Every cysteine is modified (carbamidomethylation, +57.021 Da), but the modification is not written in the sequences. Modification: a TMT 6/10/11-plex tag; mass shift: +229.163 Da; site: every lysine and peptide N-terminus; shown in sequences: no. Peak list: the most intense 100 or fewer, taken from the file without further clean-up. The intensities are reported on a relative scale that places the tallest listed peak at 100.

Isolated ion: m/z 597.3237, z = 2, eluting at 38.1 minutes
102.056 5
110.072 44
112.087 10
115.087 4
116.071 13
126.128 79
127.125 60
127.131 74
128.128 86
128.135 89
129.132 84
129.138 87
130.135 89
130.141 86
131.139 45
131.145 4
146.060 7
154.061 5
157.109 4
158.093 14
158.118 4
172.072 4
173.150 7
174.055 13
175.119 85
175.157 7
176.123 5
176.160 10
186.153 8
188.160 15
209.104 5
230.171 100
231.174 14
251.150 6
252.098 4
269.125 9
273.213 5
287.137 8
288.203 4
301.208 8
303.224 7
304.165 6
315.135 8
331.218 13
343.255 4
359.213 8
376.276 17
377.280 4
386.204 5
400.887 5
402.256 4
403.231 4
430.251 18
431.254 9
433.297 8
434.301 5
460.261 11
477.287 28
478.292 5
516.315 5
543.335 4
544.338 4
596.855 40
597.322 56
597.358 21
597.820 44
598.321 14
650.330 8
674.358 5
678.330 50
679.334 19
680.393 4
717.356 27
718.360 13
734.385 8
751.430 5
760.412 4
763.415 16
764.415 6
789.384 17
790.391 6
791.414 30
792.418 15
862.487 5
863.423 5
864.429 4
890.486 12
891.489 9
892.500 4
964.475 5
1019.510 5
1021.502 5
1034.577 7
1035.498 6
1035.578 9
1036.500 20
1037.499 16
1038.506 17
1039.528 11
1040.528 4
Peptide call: TEW[Dioxidation]LVER - 90%
Modified residues: dioxidation on W3; Calculated mass: 1192.6291 Da; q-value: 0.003; Protein: Mitochondrial intermediate peptidase (Mipep, A6H611); Protein's organism: Mus musculus; Neutral mass: 1192.633 Da; Residues whose order the peaks leave open: none
Matched peaks:
mz,ion
175.119,y1 +R
304.165,y2 +E
403.231,y3 +V
516.315,y4 +L
734.385,y5 +W[Dioxidation]
863.423,y6 +E
331.218,b1 +T
460.261,b2 +E
678.330,b3 +W[Dioxidation]
791.414,b4 +L
890.486,b5 +V
157.109,y1-H2O
158.093,y1-NH3
287.137,y2-NH3
386.204,y3-NH3
717.356,y5-NH3
303.224,a1
650.330,a3
763.415,a4
862.487,a5
597.322,p^2+
102.056,immonium E
112.087,immonium R-NH3
230.171,intact tag
126.128,reporter
127.125,reporter
127.131,reporter
128.128,reporter
128.135,reporter
129.132,reporter
129.138,reporter
130.135,reporter
130.141,reporter
131.139,reporter
131.145,reporter
176.123,y1 13C
231.174,intact tag 13C
597.820,p^2+ 13C
598.321,p^2+ 13C2
679.334,b3 13C
718.360,y5-NH3 13C
764.415,a4 13C
792.418,b4 13C
864.429,y6 13C
891.489,b5 13C
892.500,b5 13C2

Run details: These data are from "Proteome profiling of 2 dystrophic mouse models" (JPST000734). The sample is from Mus musculus. Sample conditions: strain: C57BL/6 background; material: tibialis anterior muscle; health: mixed: healthy and Duchenne muscular dystrophy models; time: 16 weeks of age; multiplexed genotypes: wild type, mdx, mdx52 (3 mice each); fraction: IEF fraction 49. Proteolysis: trypsin. Fragment spectra were generated by HCD and measured on Q Exactive.